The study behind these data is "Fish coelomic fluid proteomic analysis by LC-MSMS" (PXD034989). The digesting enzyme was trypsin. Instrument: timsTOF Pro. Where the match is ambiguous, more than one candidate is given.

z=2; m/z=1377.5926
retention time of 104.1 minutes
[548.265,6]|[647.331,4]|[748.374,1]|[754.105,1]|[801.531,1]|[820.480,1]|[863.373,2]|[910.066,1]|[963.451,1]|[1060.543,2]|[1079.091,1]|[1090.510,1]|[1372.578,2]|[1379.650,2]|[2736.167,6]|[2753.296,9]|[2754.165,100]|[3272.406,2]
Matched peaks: 548.265 -> y6, 647.331 -> y7 +V, 748.374 -> y8 +T, 1372.578 -> y13, 863.373 -> b8, 1090.510 -> b10 +VQ, 2754.165 -> prec
Candidate: ELFAADSEVQYEC[+57.0215]EDGYTVEGGGTK
Confidence: 90%
Modified residues: carbamidomethylation on C13
Elemental formula: C117H172N28O47S
Theoretical neutral mass: 2753.1650 Da
Matched intensity: 80%
Bond coverage: 6 of 24
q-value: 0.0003
Protein: Complement factor H-like (LOC116046164, A0A8C9X943)
Residues whose order the peaks leave open: E1-E8, V9-Q10, Y11-E12, C13-Y17, E20-K25